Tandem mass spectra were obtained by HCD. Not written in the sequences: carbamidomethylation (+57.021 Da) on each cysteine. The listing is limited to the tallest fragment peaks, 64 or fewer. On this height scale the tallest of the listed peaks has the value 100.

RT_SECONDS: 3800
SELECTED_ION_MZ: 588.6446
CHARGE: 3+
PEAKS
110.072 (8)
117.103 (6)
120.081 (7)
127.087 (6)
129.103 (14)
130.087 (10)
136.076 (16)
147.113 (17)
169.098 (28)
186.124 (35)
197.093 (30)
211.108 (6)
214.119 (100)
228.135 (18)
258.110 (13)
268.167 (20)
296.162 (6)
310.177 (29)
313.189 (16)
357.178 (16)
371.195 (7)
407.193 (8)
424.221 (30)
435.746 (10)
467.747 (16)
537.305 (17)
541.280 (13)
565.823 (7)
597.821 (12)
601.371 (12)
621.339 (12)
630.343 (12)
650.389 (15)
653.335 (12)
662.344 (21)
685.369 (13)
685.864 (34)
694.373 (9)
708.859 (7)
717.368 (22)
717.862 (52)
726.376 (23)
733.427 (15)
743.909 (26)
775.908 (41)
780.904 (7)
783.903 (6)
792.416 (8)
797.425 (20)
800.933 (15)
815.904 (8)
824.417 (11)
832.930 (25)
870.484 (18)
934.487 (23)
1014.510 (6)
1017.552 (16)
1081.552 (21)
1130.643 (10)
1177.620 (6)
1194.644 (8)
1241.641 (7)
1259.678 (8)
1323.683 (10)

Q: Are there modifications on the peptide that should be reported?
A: Yes, the peptide is modified: oxidation on M9.

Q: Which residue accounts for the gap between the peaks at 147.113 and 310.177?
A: A residue mass of 163.063, that of tyrosine (Y), matches the observed gap of 163.064.

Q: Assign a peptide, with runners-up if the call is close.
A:
1. VNVQELFHM(ox)LLNYK: 99%

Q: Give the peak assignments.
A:
mz,ion
147.113,y1 +K
310.177,y2 +Y
424.221,y3 +N
537.305,y4 +L
650.389,y5 +L
797.425,y6 +M(ox)
934.487,y7 +H
467.747,y7++
1081.552,y8 +F
541.280,y8++
1194.644,y9 +L
597.821,y9++
1323.683,y10 +E
662.344,y10++
726.376,y11++ +Q
775.908,y12++ +V
832.930,y13++ +N
214.119,b2 +VN
313.189,b3 +V
129.103,y1-H2O
130.087,y1-NH3
407.193,y3-NH3
733.427,y6-CH4SO
870.484,y7-CH4SO
435.746,y7-CH4SO++
1017.552,y8-CH4SO
1130.643,y9-CH4SO
1177.620,y9-NH3
565.823,y9-CH4SO++
1259.678,y10-CH4SO
630.343,y10-CH4SO++
653.335,y10-H2O++
694.373,y11-CH4SO++
717.368,y11-H2O++
717.862,y11-NH3++
743.909,y12-CH4SO++
800.933,y13-CH4SO++
824.417,y13-NH3++
197.093,b2-NH3
296.162,b3-NH3
186.124,a2
228.135,internal VQ
258.110,internal QE
357.178,internal VQE
371.195,internal QEL
110.072,imm(H)
120.081,imm(F)
136.076,imm(Y)

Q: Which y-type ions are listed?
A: y1, y2, y3, y4, y5, y6, y7, y8, y9, y10, y11, y12 and y13.

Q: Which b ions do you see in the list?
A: b2 and b3.